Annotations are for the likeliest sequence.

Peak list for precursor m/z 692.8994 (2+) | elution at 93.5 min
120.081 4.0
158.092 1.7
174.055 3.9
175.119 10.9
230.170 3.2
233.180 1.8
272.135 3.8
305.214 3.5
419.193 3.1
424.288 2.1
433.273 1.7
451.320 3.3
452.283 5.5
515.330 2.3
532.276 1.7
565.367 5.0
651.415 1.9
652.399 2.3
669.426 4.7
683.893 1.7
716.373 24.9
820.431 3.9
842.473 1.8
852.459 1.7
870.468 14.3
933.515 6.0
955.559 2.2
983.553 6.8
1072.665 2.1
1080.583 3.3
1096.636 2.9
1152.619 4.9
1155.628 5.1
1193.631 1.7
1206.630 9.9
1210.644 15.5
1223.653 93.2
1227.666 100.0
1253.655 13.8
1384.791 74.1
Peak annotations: immonium F at 120.081 | y1-NH3 at 158.092 | y1 at 175.119 | y2-NH3 at 272.135 | tag ion at 305.214 | internal-LSW(diox) at 419.193 | a1 at 424.288 | b1 at 452.283 | y4 at 515.330 | internal-LSW(diox)I at 532.276 | b2 at 565.367 | b3 at 652.399 | precursor-H2O²⁺ at 683.893 | y5-NH3 at 716.373 | y6 at 820.431 | a4 at 842.473 | b4-H2O at 852.459 | b4 at 870.468 | y7 at 933.515 | a5 at 955.559 | b5 at 983.553 | b6 at 1096.636 | precursor at 1384.791
Peptide call: (tmtpro)-FLSW(diox)ILNR 90%
Calculated monoisotopic mass: 1383.7835 Da
Backbone bonds with an ion: 7 of 7
Measured neutral mass: 1383.784 Da

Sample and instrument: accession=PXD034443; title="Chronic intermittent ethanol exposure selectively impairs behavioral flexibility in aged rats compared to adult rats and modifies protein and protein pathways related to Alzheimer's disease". Sample organism: Rattus norvegicus. The sample: material: hippocampus; time: aged (70 weeks old at start); tmt mix: ethanol gavage and water gavage rats; fraction: 13. The digestion used trypsin. The instrument was Q Exactive HF.